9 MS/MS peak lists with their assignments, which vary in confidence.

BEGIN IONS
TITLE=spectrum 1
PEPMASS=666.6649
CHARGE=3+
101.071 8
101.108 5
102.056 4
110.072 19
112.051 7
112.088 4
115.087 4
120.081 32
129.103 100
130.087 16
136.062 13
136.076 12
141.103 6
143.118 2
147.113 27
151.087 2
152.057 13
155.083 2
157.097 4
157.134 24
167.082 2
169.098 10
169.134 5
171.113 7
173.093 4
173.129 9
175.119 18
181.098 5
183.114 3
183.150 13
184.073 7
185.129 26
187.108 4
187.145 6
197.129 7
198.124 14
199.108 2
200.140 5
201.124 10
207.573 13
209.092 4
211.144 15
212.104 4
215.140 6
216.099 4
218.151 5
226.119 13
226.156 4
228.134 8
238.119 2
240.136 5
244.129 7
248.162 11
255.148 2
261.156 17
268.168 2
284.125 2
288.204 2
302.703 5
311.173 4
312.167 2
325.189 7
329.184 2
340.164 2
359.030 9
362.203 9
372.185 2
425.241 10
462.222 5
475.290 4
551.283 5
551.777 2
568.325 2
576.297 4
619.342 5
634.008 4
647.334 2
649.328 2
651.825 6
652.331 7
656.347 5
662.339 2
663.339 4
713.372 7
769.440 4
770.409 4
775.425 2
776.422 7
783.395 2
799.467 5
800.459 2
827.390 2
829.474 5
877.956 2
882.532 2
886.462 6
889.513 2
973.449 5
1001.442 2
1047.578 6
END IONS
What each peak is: imm Q = 101.071, a1 = 101.108, imm R-NH3 = 112.088, imm F = 120.081, y1-H2O = 129.103, y1-NH3 = 130.087, y1 = 147.113, y3-NH3²⁺ = 173.093, b2-H2O = 198.124, b2-NH3 = 199.108, y2-NH3 = 244.129, b3-H2O = 255.148, y2 = 261.156, int(NLT-H2O) = 311.173, b4-H2O = 312.167, int(PLN) = 325.189, int(NLT) = 329.184, y3 = 362.203, y4 = 475.290, precursor-H3PO4³⁺ = 634.008, b13-H3PO4²⁺ = 656.347, b14-H3PO4²⁺ = 713.372, y7 = 799.467, y17-H3PO4²⁺ = 886.462
Leading candidate: KSGGGVQFS[Phospho]RDPLNLTNK (tentative); KS[Phospho]GGGVQFSRDPLNLTNK (doubtful)
Protein's organism: Neurospora crassa

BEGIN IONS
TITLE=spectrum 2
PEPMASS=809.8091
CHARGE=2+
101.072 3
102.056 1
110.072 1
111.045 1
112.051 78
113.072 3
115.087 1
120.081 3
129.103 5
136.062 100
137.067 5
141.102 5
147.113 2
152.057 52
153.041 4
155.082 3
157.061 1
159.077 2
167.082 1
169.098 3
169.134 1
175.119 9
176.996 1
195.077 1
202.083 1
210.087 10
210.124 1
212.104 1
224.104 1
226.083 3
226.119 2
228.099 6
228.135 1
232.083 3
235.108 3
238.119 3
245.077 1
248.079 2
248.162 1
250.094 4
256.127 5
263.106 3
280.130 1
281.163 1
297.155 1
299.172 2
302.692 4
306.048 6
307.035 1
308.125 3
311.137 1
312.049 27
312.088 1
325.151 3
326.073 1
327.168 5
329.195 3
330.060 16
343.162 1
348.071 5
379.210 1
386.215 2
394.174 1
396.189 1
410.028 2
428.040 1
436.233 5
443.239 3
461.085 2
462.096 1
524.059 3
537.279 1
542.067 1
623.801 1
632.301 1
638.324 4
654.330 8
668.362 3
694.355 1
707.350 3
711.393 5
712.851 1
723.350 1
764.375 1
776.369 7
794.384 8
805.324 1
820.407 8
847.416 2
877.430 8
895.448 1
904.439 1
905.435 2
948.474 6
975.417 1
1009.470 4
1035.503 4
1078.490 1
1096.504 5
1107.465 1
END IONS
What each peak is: imm Q = 101.072, imm F = 120.081, b2 = 159.077, y1 = 175.119, b3-H3PO4 = 228.099, b3 = 326.073, b4-H3PO4 = 327.168, y3 = 379.210, y4 = 436.233, y5 = 537.279, y6 = 638.324, y7-H3PO4 = 707.350, y8-H3PO4 = 794.384, y7 = 805.324, y10-H3PO4 = 1009.470, y11-H3PO4 = 1096.504
Leading candidate: ASS[Phospho]VSSQSS[Phospho]TTGGFR (leaning)

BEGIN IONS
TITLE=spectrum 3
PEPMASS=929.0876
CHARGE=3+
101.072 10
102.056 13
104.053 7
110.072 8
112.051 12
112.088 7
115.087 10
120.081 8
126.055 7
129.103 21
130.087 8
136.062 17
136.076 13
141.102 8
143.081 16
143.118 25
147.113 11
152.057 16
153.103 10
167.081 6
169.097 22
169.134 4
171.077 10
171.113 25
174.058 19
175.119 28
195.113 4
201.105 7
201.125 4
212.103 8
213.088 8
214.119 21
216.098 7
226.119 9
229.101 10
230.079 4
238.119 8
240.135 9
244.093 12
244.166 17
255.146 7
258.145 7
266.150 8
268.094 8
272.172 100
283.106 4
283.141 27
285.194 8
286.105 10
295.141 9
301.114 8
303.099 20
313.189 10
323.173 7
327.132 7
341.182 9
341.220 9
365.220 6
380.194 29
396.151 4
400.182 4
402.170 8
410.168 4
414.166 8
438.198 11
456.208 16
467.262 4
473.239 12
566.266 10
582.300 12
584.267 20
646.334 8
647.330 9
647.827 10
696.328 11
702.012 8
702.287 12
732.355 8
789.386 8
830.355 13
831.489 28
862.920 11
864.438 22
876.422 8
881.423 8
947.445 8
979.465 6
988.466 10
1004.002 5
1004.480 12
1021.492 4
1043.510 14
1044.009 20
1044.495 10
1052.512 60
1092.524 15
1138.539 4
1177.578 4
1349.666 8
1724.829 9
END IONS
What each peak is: imm Q = 101.072, imm E = 102.056, imm M = 104.053, imm R-NH3 = 112.088, imm F = 120.081, y1-H2O = 129.103, y1-NH3 = 130.087, a2 = 143.118, y1 = 147.113, b2-H2O = 153.103, b2 = 171.113, b3-H3PO4 = 240.135, y2-H2O = 258.145, int(PPA) = 266.150, int(PAN) = 283.141, int(QPP) = 323.173, b4-H3PO4 = 341.182, int(PPAN) = 380.194, int(DQPP) = 438.198, b5-H3PO4 = 456.208, b6-H3PO4 = 584.267, y16²⁺ = 862.920, y20-H2O²⁺ = 1043.510, y20-H2O²⁺ iso1 = 1044.009, y20²⁺ = 1052.512, y11 = 1177.578, y13 = 1349.666, y16 = 1724.829
Leading candidate: AVS[Phospho]TDQPPANPMFATSNSSRPTTAEK (leaning); AVST[Phospho]DQPPANPMFATSNSSRPTTAEK (doubtful)
Protein's organism: Neurospora crassa

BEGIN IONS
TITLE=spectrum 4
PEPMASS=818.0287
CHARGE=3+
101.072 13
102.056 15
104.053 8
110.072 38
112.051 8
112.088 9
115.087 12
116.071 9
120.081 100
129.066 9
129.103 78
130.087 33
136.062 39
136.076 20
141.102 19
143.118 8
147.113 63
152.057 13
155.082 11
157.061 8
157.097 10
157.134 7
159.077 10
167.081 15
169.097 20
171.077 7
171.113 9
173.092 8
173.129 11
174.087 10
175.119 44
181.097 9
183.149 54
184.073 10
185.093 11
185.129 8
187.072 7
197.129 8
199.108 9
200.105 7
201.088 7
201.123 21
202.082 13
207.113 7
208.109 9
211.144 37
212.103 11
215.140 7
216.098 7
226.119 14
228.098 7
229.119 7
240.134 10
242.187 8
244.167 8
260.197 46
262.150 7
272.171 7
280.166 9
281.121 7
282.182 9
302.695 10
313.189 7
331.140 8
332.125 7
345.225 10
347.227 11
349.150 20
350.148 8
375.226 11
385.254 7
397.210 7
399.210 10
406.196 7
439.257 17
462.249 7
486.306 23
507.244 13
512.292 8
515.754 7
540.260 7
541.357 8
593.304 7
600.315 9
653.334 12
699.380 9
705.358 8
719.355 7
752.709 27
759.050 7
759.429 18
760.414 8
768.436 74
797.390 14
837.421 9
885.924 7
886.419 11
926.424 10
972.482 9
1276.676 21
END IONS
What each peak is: imm E = 102.056, imm M = 104.053, imm F = 120.081, y1-H2O = 129.103, y1-NH3 = 130.087, y1 = 147.113, a2 = 174.087, b2-H2O = 184.073, b2 = 202.082, y2-H2O = 242.187, y2 = 260.197, b3-H2O = 331.140, b3-NH3 = 332.125, y3 = 347.227, b3 = 349.150, y4 = 462.249, y5 = 593.304, b6 = 705.358, y7 = 797.390, b8-NH3 = 886.419, y8 = 926.424, b9-H2O = 972.482
Leading candidate: NSFLKDPTSS[Phospho]PNSAEGFMDSIK (tentative); NSFLKDPTSSPNS[Phospho]AEGFMDSIK (doubtful); NSFLKDPTS[Phospho]SPNSAEGFMDSIK (doubtful)
Protein's organism: Neurospora crassa

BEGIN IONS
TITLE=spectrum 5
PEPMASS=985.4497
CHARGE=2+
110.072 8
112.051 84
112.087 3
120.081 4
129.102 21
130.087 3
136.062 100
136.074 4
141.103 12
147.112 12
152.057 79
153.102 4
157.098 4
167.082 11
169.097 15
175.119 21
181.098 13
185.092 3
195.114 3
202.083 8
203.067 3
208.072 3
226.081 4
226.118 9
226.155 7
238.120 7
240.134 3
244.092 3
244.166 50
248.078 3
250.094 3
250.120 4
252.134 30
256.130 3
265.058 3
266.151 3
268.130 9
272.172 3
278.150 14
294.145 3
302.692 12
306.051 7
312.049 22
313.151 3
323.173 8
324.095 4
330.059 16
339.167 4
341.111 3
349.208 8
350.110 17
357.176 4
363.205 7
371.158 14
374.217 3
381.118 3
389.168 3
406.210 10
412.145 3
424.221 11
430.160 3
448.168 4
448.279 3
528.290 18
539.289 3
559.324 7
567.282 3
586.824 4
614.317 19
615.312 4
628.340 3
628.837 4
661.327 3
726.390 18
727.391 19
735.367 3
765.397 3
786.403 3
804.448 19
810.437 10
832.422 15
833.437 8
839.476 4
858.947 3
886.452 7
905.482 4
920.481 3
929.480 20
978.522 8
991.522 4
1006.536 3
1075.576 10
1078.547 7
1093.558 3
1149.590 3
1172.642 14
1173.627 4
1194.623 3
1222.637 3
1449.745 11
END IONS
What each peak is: imm R-NH3 = 112.087, y1 = 175.119, y3 = 374.217, b3 = 381.118, y18-H2O²⁺ = 786.403, y8 = 833.437, y9 = 920.481, y10 = 991.522, y11 = 1078.547, y12 = 1149.590
Leading candidate: S[Phospho]NVPAGSGAASASASTSLAQR (tentative); SNVPAGS[Phospho]GAASASASTSLAQR (doubtful); S[Phospho]DSSAPATPPPAPVPSADPK isolated at M+1 (doubtful)

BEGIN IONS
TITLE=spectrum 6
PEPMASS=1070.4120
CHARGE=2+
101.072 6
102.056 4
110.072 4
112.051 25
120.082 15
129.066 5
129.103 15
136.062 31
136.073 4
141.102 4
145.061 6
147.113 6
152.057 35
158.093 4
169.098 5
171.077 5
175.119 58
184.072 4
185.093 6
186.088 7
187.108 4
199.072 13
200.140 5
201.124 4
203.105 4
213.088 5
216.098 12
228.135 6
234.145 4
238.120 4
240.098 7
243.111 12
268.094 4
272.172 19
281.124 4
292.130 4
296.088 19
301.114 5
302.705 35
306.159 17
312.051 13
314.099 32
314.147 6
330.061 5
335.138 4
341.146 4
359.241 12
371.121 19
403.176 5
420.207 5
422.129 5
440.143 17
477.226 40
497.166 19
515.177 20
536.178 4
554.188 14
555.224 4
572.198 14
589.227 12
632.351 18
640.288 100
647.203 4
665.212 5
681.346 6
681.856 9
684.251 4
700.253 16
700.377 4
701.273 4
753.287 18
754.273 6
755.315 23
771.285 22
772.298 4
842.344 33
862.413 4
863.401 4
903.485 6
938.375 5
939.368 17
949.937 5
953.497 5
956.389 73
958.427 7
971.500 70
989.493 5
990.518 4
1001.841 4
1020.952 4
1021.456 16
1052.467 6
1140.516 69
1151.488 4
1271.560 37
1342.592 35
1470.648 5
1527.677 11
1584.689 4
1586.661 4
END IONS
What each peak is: imm Q = 101.072, imm E = 102.056, imm Y = 136.073, int(GS) = 145.061, y1-NH3 = 158.093, y1 = 175.119, int(GQ) = 186.088, b2-H3PO4 = 199.072, int(LN-CO) = 200.140, int(LN) = 228.135, int(GGQ) = 243.111, y2 = 306.159, b3-H3PO4 = 314.099, int(GGQA) = 314.147, int(YGN) = 335.138, b4-H3PO4 = 371.121, y3-NH3 = 403.176, y3 = 420.207, y4 = 477.226, b6-H3PO4 = 515.177, b7-H3PO4 = 572.198, y5 = 640.288, b8-H3PO4 = 700.253, y6 = 755.315, b9-H3PO4 = 771.285, y7 = 842.344, y8-H2O = 938.375, y8-NH3 = 939.368, y8 = 956.389, y10 = 1140.516, y11 = 1271.560, y12 = 1342.592, y13 = 1470.648, y14 = 1527.677, y15 = 1584.689
Leading candidate: S[Phospho]EDGSGGQAMALNSDYGNMR (fairly confident); SEDGS[Phospho]GGQAMALNSDYGNMR (doubtful)
Theoretical neutral mass: 2138.8034 Da; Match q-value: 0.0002; Protein's organism: Neurospora crassa; Order taken from the database: S1-S5, A11-L12

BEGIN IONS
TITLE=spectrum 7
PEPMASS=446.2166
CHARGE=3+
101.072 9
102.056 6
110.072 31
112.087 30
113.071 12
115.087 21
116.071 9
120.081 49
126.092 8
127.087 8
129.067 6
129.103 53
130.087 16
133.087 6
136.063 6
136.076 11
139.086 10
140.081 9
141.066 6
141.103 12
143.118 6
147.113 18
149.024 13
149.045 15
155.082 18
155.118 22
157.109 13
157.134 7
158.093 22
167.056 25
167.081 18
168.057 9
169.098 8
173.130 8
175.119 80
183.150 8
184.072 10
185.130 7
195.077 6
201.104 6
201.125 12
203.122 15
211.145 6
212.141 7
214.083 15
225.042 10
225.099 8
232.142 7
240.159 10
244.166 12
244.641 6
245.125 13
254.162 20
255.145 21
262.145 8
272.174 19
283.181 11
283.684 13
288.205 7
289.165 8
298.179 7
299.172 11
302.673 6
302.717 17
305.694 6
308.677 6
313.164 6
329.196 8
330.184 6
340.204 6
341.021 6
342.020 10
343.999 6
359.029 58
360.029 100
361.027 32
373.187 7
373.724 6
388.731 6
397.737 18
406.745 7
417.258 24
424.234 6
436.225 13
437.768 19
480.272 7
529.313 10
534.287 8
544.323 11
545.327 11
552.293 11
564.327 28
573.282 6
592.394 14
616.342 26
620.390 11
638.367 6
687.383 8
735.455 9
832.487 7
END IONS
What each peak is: imm Q = 101.072, imm E = 102.056, imm R-NH3 = 112.087, y1-H2O = 129.103, y1-NH3 = 130.087, y1 = 147.113, y2 = 244.166, b2 = 254.162, y5²⁺ = 308.677, b4-H3PO4 = 424.234, y4 = 529.313, b5-H3PO4 = 552.293, y5 = 616.342, y6 = 687.383
Leading candidate: RPT[Phospho]SQASERPK (tentative); RPTS[Phospho]QASERPK (tentative)
Protein's organism: Neurospora crassa

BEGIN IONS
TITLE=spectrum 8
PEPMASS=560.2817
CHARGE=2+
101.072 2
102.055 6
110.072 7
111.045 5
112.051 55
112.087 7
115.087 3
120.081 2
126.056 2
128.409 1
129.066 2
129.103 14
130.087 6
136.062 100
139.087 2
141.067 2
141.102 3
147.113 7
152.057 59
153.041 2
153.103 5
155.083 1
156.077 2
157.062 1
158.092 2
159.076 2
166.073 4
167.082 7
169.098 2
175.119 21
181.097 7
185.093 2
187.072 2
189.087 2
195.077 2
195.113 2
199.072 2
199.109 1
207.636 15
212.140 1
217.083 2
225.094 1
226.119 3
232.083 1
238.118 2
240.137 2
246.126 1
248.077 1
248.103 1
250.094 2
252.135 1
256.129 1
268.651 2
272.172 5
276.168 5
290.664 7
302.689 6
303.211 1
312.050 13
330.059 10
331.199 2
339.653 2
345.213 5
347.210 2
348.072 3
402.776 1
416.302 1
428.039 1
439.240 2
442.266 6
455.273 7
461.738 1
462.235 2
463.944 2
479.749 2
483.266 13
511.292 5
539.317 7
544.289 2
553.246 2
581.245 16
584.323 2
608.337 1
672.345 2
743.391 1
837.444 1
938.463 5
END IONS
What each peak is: imm R-NH3 = 112.087, y1-H2O = 129.103, y1-NH3 = 130.087, y1 = 147.113, b6-H3PO4²⁺ = 290.664, b6²⁺ = 339.653, y3 = 345.213, y4 = 442.266, b5-H3PO4 = 483.266, precursor-H3PO4²⁺ = 511.292, y5 = 539.317, a5 = 553.246, b5 = 581.245
Leading candidate: RTS[Phospho]GVPPPTK (tentative); RT[Phospho]SGVPPPTK (doubtful)
Protein's organism: Neurospora crassa

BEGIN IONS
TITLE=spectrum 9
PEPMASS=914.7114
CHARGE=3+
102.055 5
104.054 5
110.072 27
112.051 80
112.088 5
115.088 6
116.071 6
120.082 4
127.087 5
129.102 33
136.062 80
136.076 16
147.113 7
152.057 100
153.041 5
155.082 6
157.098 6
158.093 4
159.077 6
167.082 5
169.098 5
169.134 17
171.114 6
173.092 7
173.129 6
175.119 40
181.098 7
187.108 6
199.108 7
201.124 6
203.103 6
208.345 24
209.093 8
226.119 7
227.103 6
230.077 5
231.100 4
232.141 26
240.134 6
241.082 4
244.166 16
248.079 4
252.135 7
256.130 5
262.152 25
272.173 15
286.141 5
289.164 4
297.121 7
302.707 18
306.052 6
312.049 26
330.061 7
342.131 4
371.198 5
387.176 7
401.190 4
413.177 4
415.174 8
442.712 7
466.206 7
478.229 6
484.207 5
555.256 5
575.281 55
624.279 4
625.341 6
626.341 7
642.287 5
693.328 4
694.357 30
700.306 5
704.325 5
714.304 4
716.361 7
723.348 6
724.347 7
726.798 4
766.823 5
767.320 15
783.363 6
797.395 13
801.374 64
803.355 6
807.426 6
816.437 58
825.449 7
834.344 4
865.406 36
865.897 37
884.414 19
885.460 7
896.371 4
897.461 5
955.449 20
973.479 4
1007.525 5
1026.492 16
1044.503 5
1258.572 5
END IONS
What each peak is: imm E = 102.055, imm M = 104.054, imm H = 110.072, imm R-NH3 = 112.088, y1-NH3 = 158.093, y1 = 175.119, y4-NH3²⁺ = 231.100, y2 = 262.152, y7²⁺ = 401.190, b4 = 413.177, y8-H3PO4²⁺ = 442.712, b5-H2O = 466.206, y4 = 478.229, b5 = 484.207, b6 = 555.256, y5 = 575.281, b7-H2O = 624.279, b7 = 642.287, y6 = 704.325, y13²⁺ = 714.304, b8-H2O = 723.348, y7-H2O = 783.363, y7 = 801.374, y8-H3PO4 = 884.414, y9-H3PO4 = 955.449, y10-H3PO4 = 1026.492, y12-H3PO4 = 1258.572
Leading candidate: SSHTAASVTEDNDATMAAT[Phospho]PEPSESR (confident)
Theoretical neutral mass: 2741.1124 Da; Protein's organism: Neurospora crassa; Order taken from the database: S1-T4, V8-D13, A14-T19, S23-E24

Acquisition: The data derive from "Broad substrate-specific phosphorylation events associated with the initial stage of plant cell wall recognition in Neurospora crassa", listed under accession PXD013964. Taxon: Neurospora crassa. Protein digestion was performed with trypsin. Measurements were performed with Q Exactive as the instrument.